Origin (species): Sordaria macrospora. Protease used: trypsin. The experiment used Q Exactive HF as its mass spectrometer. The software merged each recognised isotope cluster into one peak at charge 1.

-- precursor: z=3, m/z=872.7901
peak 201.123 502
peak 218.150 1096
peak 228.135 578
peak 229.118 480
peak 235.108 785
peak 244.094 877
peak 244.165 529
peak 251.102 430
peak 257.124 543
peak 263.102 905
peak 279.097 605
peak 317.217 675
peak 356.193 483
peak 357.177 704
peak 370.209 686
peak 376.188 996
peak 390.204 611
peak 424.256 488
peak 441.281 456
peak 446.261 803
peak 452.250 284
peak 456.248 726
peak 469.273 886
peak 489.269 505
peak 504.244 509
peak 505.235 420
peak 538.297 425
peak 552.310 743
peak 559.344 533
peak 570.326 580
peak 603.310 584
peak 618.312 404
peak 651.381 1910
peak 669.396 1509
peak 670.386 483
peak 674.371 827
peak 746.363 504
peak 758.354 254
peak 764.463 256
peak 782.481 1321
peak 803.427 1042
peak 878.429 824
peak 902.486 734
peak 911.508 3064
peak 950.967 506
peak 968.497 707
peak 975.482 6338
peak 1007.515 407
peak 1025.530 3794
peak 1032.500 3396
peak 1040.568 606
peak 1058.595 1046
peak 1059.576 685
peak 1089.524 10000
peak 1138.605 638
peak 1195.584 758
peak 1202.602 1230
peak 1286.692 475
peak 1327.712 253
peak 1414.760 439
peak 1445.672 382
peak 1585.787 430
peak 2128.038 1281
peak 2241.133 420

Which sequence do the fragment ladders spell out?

The precursor appears at m/z 872.7901 with charge 3+; its neutral mass is 2615.348 Da.

y ions in order from the C-terminus, measured from water plus a proton (19.018):
y2 218.150: +199.132 = perhaps A + K (order unknown)
y3 317.217: +99.067 = V
y4 446.261: +129.044 = E
y5 559.344: +113.083 = L/I
y6 674.371: +115.027 = D
y8 878.429: +204.058 = perhaps G + M(+15.99) (order unknown)
y9 975.482: +97.053 = P
y10 1032.500: +57.018 = G
y11 1089.524: +57.024 = G
y12 1202.602: +113.078 = L/I
y14 1445.672: +243.070 = perhaps D + Q, or E + N (order unknown)
From the final y ion to the full peptide (MH+): 1170.68 = a stretch of undetermined residues

b series from the N-terminal end, starting value H+ (1.007):
b? 370.209: +369.202 = a stretch of undetermined residues
b? 469.273: +99.064 = V
b? 570.326: +101.053 = T
b? 669.396: +99.070 = V
b? 782.481: +113.085 = L/I
b? 911.508: +129.027 = E
b? 1058.595: +147.087 = F
b? 1286.692: +228.097 = perhaps D + L/I, or E + V, or M + P, or N + N (order unknown)
b? 1414.760: +128.068 = Q

Between the cleavages of b 1058.595 and y 1445.672, by the precursor mass: 113.10 = L/I
Between the cleavages of b 1286.692 and y 1445.672, by the precursor mass: 115.00 = D

These steps get as far as [369.202]VTVLEFLDQLGGP[204.058]DLEV[199.132], leaving the gaps open. Leu and Ile weigh the same, so both are written L.

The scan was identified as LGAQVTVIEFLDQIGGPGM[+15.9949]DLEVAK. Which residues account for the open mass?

LGAQ weighs 369.201, for the gap of 369.202.
GM[+15.9949] weighs 204.057, for the gap of 204.058.
AK weighs 199.132, for the gap of 199.132.
Whole peptide: calculated 2615.352 Da, measured 2615.348.

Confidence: confident
Fragment annotation: 201.123: y2-17 | 218.150: y2 | 228.135: internal-QV | 229.118: internal-LD | 244.094: internal-DQ | 257.124: internal-GAQ | 317.217: y3 | 356.193: internal-GAQV | 357.177: internal-LDQ | 370.209: b4 | 376.188: internal-FLD | 390.204: internal-IEF | 441.281: a5 | 446.261: y4 | 452.250: b5-17 | 469.273: b5 | 489.269: internal-VIEF | 504.244: internal-FLDQ | 552.310: b6-18 | 559.344: y5 | 570.326: b6 | 651.381: b7-18 | 669.396: b7 | 674.371: y6 | 764.463: b8-18 | 782.481: b8 | 878.429: y8 | 911.508: b9 | 968.497: y10-64 | 975.482: y9 | 1025.530: y11-64 | 1032.500: y10 | 1040.568: b10-18 | 1058.595: b10 | 1089.524: y11 | 1138.605: y12-64 | 1202.602: y12 | 1286.692: b12 | 1414.760: b13 | 1445.672: y14